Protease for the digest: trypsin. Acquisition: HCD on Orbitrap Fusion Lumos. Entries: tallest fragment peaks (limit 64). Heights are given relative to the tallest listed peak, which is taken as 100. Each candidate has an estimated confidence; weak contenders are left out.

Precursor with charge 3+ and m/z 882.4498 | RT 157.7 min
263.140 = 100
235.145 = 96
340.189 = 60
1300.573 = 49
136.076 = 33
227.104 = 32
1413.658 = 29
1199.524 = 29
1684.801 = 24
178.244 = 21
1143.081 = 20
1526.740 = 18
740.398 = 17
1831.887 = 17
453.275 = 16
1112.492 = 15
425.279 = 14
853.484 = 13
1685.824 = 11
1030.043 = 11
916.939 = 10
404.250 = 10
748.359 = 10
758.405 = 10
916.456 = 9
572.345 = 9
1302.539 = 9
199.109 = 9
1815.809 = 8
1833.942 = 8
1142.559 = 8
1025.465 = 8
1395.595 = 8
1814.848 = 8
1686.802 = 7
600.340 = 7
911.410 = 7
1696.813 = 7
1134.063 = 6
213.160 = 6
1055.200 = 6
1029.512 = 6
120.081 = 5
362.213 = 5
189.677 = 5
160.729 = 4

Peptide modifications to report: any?
The answer is no.

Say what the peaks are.
120.081 = imm(F) | 136.076 = imm(Y) | 199.109 = internal PE-28 | 227.104 = internal PE | 235.145 = a2 | 263.140 = b2 | 340.189 = internal PEL | 362.213 = b3 | 404.250 = y3 | 453.275 = internal PELI | 600.340 = internal PELIF | 748.359 = y6 | 911.410 = y7 | 916.456 = y16(2+) | 1025.465 = y8 | 1029.512 = y18(2+) | 1112.492 = y9 | 1134.063 = y20-17(2+) | 1142.559 = y20(2+) | 1199.524 = y10 | 1300.573 = y11 | 1413.658 = y12 | 1526.740 = y13 | 1684.801 = y15 | 1814.848 = y16-17 | 1831.887 = y16

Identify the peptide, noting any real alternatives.
1) VYVPELIFGTLLTSSNYNDDEKK 0.99

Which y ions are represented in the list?
y3, y6, y7, y8, y9, y10, y11, y12, y13, y15, y16, y18 and y20.